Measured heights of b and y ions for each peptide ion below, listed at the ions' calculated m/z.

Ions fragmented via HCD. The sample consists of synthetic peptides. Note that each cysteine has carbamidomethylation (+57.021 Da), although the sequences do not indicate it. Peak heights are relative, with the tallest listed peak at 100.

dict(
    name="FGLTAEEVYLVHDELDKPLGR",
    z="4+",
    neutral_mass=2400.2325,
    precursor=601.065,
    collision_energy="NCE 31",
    peaks={175.119: (11, "y1"), 205.097: (50, "b2"), 221.642: (8, "y4(2+)"), 285.690: (12, "y5(2+)"), 318.181: (22, "b3"), 393.875: (6, "y10(3+)"), 399.745: (6, "y7(2+)"), 419.229: (12, "b4"), 442.277: (45, "y4"), 464.267: (6, "y8(2+)"), 464.593: (7, "y12(3+)"), 518.947: (13, "y13(3+)"), 521.780: (8, "y9(2+)"), 551.970: (12, "y14(3+)"), 570.372: (23, "y5"), 590.309: (61, "y10(2+)"), 594.984: (15, "y15(3+)"), 637.999: (18, "y16(3+)"), 639.844: (57, "y11(2+)"), 661.678: (27, "y17(3+)"), 680.351: (9, "b12(2+)"), 695.360: (64, "y18(3+)"), 696.386: (60, "y12(2+)"), 777.917: (100, "y13(2+)"), 827.452: (73, "y14(2+)"), 891.973: (45, "y15(2+)"), 956.494: (64, "y16(2+)"), 992.013: (36, "y17(2+)"), 1042.537: (24, "y18(2+)"), 1042.553: (24, "y9"), 1179.612: (14, "y10")}
)

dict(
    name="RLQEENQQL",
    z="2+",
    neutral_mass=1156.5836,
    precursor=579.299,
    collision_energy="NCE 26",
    peaks={132.102: (7, "y1"), 260.160: (24, "y2"), 270.192: (14, "b2"), 328.672: (6, "b5(2+)"), 385.693: (18, "b6(2+)"), 388.219: (3, "y3"), 398.251: (49, "b3"), 449.723: (61, "b7(2+)"), 502.262: (4, "y4"), 513.752: (22, "b8(2+)"), 527.294: (33, "b4"), 656.336: (64, "b5"), 770.379: (62, "b6"), 898.438: (100, "b7"), 1026.496: (16, "b8")}
)

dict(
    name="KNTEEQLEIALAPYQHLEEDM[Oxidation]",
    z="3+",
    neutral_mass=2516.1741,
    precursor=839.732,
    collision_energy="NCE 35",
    peaks={166.053: (49, "y1"), 281.080: (30, "y2"), 344.193: (3, "b3"), 365.672: (7, "b6(2+)"), 410.123: (7, "y3"), 422.214: (16, "b7(2+)"), 473.235: (11, "b4"), 486.735: (51, "b8(2+)"), 539.165: (3, "y4"), 543.277: (29, "b9(2+)"), 578.796: (22, "b10(2+)"), 589.245: (24, "y9(2+)"), 602.278: (12, "b5"), 624.764: (3, "y10(2+)"), 652.249: (4, "y5"), 730.337: (36, "b6"), 789.308: (22, "y6"), 843.421: (31, "b7"), 917.367: (6, "y7"), 972.463: (100, "b8"), 1080.430: (6, "y8"), 1085.547: (22, "b9"), 1156.584: (49, "b10"), 1177.483: (50, "y9"), 1248.520: (9, "y10"), 1269.668: (6, "b11")}
)

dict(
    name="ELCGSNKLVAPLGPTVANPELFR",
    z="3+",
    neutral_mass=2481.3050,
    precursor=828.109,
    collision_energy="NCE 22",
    peaks={175.119: (2, "y1"), 243.134: (2, "b2"), 322.187: (3, "y2"), 403.165: (4, "b3"), 435.271: (2, "y3"), 501.258: (2, "b9(2+)"), 536.776: (7, "b10(2+)"), 564.314: (2, "y4"), 572.311: (66, "y10(2+)"), 585.303: (16, "b11(2+)"), 600.822: (36, "y11(2+)"), 641.845: (10, "b12(2+)"), 657.364: (1, "y12(2+)"), 661.367: (27, "y5"), 670.356: (33, "b13(2+)"), 705.891: (100, "y13(2+)"), 741.409: (24, "y14(2+)"), 769.406: (5, "b15(2+)"), 775.410: (22, "y6"), 789.356: (2, "b7"), 818.940: (7, "b16(2+)"), 846.447: (42, "y7"), 854.459: (6, "b17(2+)"), 902.440: (4, "b8"), 911.480: (5, "b18(2+)"), 945.515: (9, "y8"), 1001.508: (23, "b9"), 1040.581: (5, "y20(2+)"), 1046.563: (4, "y9"), 1072.546: (60, "b10"), 1120.596: (5, "y21(2+)"), 1143.616: (50, "y10"), 1200.637: (24, "y11"), 1282.682: (16, "b12"), 1313.721: (3, "y12"), 1339.704: (26, "b13"), 1410.774: (6, "y13"), 1481.811: (2, "y14")}
)

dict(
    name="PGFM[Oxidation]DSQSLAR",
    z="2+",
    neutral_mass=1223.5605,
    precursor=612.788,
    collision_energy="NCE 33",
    peaks={155.081: (100, "b2"), 175.119: (58, "y1"), 246.156: (23, "y2"), 302.150: (39, "b3"), 446.272: (27, "y4"), 449.185: (20, "b4"), 462.216: (8, "y8(2+)"), 535.750: (18, "y9(2+)"), 574.331: (22, "y5"), 661.363: (67, "y6"), 776.390: (76, "y7"), 923.425: (30, "y8"), 1070.494: (14, "y9"), 1127.515: (50, "y10")}
)

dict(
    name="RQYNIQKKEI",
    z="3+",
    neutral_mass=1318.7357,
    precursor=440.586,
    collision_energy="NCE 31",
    peaks={132.102: (18, "y1"), 261.145: (3, "y2"), 281.640: (8, "b4(2+)"), 285.167: (29, "b2"), 323.200: (4, "y5(2+)"), 338.182: (4, "b5(2+)"), 379.742: (5, "y6(2+)"), 389.239: (14, "y3"), 448.230: (36, "b3"), 517.334: (18, "y4"), 530.307: (11, "b8(2+)"), 562.273: (100, "b4"), 594.828: (22, "b9(2+)"), 645.393: (10, "y5"), 675.357: (15, "b5"), 758.477: (4, "y6"), 803.416: (20, "b6"), 931.511: (18, "b7")}
)

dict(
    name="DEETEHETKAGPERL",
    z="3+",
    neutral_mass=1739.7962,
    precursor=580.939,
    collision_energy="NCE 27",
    peaks={132.102: (1, "y1"), 245.077: (58, "b2"), 257.653: (6, "y4(2+)"), 286.164: (4, "y5(2+)"), 288.203: (4, "y2"), 321.682: (5, "y6(2+)"), 374.119: (12, "b3"), 385.730: (7, "y7(2+)"), 436.253: (22, "y8(2+)"), 475.167: (5, "b4"), 500.775: (7, "y9(2+)"), 514.298: (15, "y4"), 550.231: (8, "b9(2+)"), 569.304: (36, "y10(2+)"), 571.320: (39, "y5"), 585.749: (16, "b10(2+)"), 604.210: (1, "b5"), 614.260: (6, "b11(2+)"), 633.826: (21, "y11(2+)"), 642.357: (39, "y6"), 684.349: (74, "y12(2+)"), 727.307: (2, "b13(2+)"), 741.269: (3, "b6"), 748.871: (100, "y13(2+)"), 770.452: (3, "y7"), 813.392: (2, "y14(2+)"), 870.311: (9, "b7"), 971.359: (8, "b8"), 1000.542: (2, "y9"), 1099.454: (2, "b9")}
)